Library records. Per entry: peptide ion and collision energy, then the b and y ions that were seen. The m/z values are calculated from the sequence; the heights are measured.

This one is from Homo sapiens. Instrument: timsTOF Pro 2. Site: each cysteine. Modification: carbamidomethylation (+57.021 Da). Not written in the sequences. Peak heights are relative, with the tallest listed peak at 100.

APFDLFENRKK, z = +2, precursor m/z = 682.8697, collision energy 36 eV
  316.166 ... 100 [b3]
  431.193 ... 75 [b4]
  544.277 ... 39 [b5]
  545.352 ... 25 [y4]
  674.394 ... 39 [y5]
  691.345 ... 62 [b6]
  820.388 ... 35 [b7]
  821.463 ... 76 [y6]
  934.547 ... 82 [y7]
  1049.574 ... 95 [y8]
  1196.642 ... 18 [y9]
  1218.627 ... 66 [b10]

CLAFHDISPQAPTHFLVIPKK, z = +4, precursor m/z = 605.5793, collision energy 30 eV
  372.261 ... 52 [y3]
  472.718 ... 49 [b8^2]
  485.345 ... 31 [y4]
  491.316 ... 56 [y8^2]
  521.245 ... 45 [b9^2]
  584.413 ... 48 [y5]
  590.366 ... 58 [y10^2]
  625.885 ... 49 [y11^2]
  629.286 ... 15 [b5]
  689.914 ... 42 [y12^2]
  697.497 ... 81 [y6]
  738.440 ... 100 [y13^2]
  744.313 ... 47 [b6]
  838.498 ... 6 [y15^2]
  844.565 ... 24 [y7]
  857.397 ... 49 [b7]
  944.429 ... 23 [b8]
  967.983 ... 37 [b17^2]
  981.624 ... 47 [y8]
  1169.541 ... 31 [b10]
  1179.725 ... 49 [y10]
  1250.762 ... 36 [y11]

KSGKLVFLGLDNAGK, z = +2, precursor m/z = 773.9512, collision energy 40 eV
  389.214 ... 22 [y4]
  504.241 ... 29 [y5]
  514.335 ... 29 [b5]
  613.403 ... 100 [b6]
  674.347 ... 34 [y7]
  760.472 ... 62 [b7]
  787.431 ... 34 [y8]
  873.556 ... 51 [b8]
  930.577 ... 25 [b9]
  934.499 ... 34 [y9]
  1033.568 ... 21 [y10]
  1043.661 ... 62 [b10]
  1146.652 ... 24 [y11]
  1158.688 ... 11 [b11]

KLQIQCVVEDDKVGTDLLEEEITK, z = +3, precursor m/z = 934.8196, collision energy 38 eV
  248.160 ... 63 [y2]
  485.281 ... 61 [b8^2]
  619.330 ... 55 [y5]
  728.877 ... 100 [b12^2]
  748.372 ... 39 [y6]
  778.411 ... 60 [b13^2]
  806.922 ... 71 [b14^2]
  861.456 ... 60 [y7]
  914.959 ... 92 [b16^2]
  971.501 ... 59 [b17^2]
  1089.567 ... 37 [y9]
  1160.565 ... 70 [y20^2]
  1190.615 ... 58 [y10]
  1217.107 ... 65 [y21^2]
  1221.607 ... 54 [b21^2]
  1247.637 ... 59 [y11]
  1281.136 ... 65 [y22^2]
  1328.673 ... 18 [b23^2]
  1555.815 ... 35 [b13]

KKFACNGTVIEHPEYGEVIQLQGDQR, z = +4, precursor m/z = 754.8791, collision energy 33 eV
  302.146 ... 71 [y5^2]
  303.178 ... 64 [y2]
  404.266 ... 62 [b3]
  418.204 ... 65 [y3]
  422.717 ... 45 [y7^2]
  475.226 ... 75 [y4]
  479.259 ... 42 [y8^2]
  603.284 ... 100 [y5]
  716.369 ... 65 [y6]
  806.401 ... 66 [b14^2]
  844.427 ... 33 [y7]
  907.445 ... 48 [b8]
  916.443 ... 47 [b16^2]
  957.511 ... 29 [y8]
  980.965 ... 48 [b17^2]
  1030.499 ... 93 [b18^2]
  1087.041 ... 46 [b19^2]
  1119.598 ... 44 [b10]
  1151.070 ... 50 [b20^2]
  1248.641 ... 32 [b11]